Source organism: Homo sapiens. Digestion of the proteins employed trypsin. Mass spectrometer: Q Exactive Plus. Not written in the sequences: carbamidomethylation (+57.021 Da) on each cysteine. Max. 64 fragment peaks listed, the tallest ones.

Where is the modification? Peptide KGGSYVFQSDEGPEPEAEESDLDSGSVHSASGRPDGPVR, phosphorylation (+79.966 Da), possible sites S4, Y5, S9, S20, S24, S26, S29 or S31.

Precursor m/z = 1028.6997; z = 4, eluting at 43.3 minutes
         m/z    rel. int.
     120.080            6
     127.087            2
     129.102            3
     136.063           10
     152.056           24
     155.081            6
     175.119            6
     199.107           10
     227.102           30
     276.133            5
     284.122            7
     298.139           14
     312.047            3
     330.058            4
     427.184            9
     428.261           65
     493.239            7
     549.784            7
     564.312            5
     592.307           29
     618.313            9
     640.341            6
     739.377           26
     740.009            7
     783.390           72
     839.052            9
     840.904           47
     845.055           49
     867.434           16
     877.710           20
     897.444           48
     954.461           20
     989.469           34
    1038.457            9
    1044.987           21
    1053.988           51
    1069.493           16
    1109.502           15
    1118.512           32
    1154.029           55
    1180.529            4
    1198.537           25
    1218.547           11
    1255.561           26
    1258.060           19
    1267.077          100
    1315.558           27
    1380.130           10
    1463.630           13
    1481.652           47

Supporting ion data: y16^2+ at 783.390, y17^2+ at 840.904 and y18^2+ at 897.444. Fit: S20, not S24. Judged by y16^2+ at 783.390, y17^2+ at 840.904 and y18^2+ at 897.444, the fit is to S20 and not to S26. The modification must be on S20, not on S29, to fit y16^2+ at 783.390, y17^2+ at 840.904 and y18^2+ at 897.444. KGGSYVFQSDEGPEPEAEES[Phospho]DLDSGSVHSASGRPDGPVR, with S20 as the site.

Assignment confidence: firm, 99%
Assignments:
120.080 → immonium F
127.087 → GP-CO internal
155.081 → GP internal
175.119 → y1
199.107 → PE-CO internal
227.102 → PE internal
276.133 → FQ internal
284.122 → EGP internal
298.139 → PEA internal
427.184 → EPEA internal
428.261 → y4
493.239 → b5
549.784 → y11^2+
564.312 → a6
592.307 → b6
618.313 → y12^2+
640.341 → y6
739.377 → b7
783.390 → y16^2+
840.904 → y17^2+
867.434 → b8
877.710 → y25^3+
897.444 → y18^2+
954.461 → b9
989.469 → y20-H3PO4^2+
1038.457 → y20^2+
1053.988 → y21-H3PO4^2+
1069.493 → b10
1118.512 → y22-H3PO4^2+
1154.029 → y23-H3PO4^2+
1180.529 → b11-H2O
1198.537 → b11
1218.547 → y24-H3PO4^2+
1255.561 → b12
1267.077 → y25-H3PO4^2+
1380.130 → y27-H3PO4^2+
1463.630 → b14-H2O
1481.652 → b14